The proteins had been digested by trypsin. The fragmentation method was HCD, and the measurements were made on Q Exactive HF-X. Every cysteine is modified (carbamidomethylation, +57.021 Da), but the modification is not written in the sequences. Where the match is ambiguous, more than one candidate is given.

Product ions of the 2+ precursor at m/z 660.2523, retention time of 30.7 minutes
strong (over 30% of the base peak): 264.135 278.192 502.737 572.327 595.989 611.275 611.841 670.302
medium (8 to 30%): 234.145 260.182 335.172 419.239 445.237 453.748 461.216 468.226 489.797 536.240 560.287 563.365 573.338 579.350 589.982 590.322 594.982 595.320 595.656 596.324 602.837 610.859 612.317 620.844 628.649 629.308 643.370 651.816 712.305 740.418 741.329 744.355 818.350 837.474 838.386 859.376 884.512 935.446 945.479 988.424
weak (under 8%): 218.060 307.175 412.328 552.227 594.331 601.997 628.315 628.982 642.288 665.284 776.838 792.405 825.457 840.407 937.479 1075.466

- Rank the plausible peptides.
  1. GCS[+79.9663]PPAPAGS[+79.9663]PR[+6.0201], 0.99

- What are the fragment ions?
  278.192 → y2
670.302 → y6
838.386 → y8
935.446 → y9
468.226 → y9²⁺
218.060 → b2
260.182 → y2-H2O
572.327 → y6-H3PO4
740.418 → y8-H3PO4
837.474 → y9-H3PO4
419.239 → y9-H3PO4²⁺
502.737 → y10-H3PO4²⁺
552.227 → b6-H3PO4

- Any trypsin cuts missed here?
  The peptide contains none.

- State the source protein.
  Protein FAM117A (FAM117A, Q9C073), residues 27 to 38.